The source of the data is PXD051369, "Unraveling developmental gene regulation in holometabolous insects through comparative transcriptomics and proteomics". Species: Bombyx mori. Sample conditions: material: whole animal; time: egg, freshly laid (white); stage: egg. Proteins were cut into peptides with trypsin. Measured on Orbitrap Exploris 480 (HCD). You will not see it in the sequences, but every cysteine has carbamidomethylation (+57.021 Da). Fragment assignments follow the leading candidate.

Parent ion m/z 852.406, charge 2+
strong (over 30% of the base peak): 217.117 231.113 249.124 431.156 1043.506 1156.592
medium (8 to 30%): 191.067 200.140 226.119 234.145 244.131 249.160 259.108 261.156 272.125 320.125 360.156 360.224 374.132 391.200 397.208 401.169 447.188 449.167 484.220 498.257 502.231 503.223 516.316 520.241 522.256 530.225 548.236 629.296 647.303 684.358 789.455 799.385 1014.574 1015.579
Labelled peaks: 1043.51: y9 | 217.12: y2-NH3 | 1156.59: y10 | 431.16: b4-H2O | 249.12: a2 | 259.11: b2-H2O | 498.26: y4 | 374.13: b3-H2O | 360.16: internal-PFD | 520.24: a5 | 272.13: internal-DGV | 548.24: b5 | 684.36: y6 | 447.19: internal-PFDS | 234.15: y2 | 449.17: b4 | 799.39: y7 | 320.13: internal-FDG | 530.23: b5-H2O | 647.30: internal-PFDSVT | 522.26: y9++ | 397.21: y3
Leading candidate: EFDGVLPFDSVTYSK (0.90)
PTMs: none
Calculated mass: 1702.8090 Da
Intensity explained: 69%
Protein's organism: Bombyx mori
Precursor neutral mass: 1702.797 Da